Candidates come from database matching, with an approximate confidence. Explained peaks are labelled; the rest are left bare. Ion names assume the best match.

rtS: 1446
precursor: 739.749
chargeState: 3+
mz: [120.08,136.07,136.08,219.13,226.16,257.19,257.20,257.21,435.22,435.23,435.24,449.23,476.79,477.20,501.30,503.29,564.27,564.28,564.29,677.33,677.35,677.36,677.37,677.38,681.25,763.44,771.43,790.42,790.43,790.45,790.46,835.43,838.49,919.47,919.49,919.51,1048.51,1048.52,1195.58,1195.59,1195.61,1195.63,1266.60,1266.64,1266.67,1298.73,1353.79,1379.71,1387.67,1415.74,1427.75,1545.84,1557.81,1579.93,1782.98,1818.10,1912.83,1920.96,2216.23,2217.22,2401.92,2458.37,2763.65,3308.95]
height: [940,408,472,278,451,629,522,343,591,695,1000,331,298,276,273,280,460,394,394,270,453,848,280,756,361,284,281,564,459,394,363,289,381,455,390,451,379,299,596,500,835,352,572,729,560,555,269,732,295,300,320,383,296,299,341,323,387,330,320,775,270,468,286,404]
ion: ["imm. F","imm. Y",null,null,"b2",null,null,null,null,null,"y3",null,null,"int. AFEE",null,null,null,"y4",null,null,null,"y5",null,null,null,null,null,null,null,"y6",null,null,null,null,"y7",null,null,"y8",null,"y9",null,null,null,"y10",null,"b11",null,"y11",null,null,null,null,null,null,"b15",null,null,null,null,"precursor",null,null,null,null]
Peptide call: KPKKENIIAFEEIIEPYR
Estimated probability: 99%
PTMs: none; Elemental formula: C103H165N25O29; Theoretical neutral mass: 2216.2205 Da; Bonds covered: 10 of 17; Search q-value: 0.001; Protein's organism: Homo sapiens; Residues the ladder does not order: K1-P2, K3-I7, P16-R18

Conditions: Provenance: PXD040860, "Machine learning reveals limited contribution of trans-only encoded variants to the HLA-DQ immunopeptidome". organism=Homo sapiens. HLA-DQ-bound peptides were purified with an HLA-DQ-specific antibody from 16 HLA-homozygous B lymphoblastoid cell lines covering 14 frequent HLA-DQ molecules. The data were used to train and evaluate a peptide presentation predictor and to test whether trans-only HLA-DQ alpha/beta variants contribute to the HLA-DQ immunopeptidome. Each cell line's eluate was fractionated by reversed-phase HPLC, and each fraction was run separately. Sample conditions: run type: fraction series; strain: IHW09084; material: HLA-homozygous B lymphoblastoid cells; medium: RPMI with 15% fetal bovine serum and sodium pyruvate; extract: HLA-DQ-bound peptides (SPVL3 antibody affinity eluate); fraction: RP-HPLC fraction 24. No enzymatic digestion preceded the measurement of these peptides. Spectrometer: TripleTOF 5600.